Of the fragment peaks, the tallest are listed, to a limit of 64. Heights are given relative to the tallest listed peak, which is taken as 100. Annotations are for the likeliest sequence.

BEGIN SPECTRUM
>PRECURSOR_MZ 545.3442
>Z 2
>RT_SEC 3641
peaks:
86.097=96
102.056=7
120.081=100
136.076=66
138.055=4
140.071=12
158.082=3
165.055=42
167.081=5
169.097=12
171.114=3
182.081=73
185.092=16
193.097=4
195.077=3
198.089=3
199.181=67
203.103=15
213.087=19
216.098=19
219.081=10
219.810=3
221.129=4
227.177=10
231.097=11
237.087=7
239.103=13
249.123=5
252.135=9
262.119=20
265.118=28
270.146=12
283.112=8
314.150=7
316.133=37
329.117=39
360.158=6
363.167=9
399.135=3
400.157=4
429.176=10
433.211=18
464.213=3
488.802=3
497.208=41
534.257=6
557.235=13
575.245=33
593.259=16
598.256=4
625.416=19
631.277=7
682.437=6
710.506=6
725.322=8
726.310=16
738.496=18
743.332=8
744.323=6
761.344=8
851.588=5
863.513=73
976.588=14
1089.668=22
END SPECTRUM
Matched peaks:
86.097  Imm-L/I
136.076  Imm-Y
182.081  y1
199.181  a2
227.177  b2
239.103  y2
488.802  y9(2+)
625.416  b6
710.506  a7
738.496  b7
851.588  b8
863.513  y8
976.588  y9
Putative peptide: IIGKRGIIGY (prob. 0.99)
Modifications: none; Formula: C51H88N14O12; Cleavages seen: 6 of 9; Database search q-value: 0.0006; Source protein: ATP synthase F(0) complex subunit g, mitochondrial (ATP5MG, O75964)

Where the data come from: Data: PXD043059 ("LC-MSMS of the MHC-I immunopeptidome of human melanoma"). Sample origin: Homo sapiens. The sample: extract: MHC class I immunoprecipitated peptides. Which protease was used? None; the peptides were measured undigested. For these measurements the instrument was orbitrap.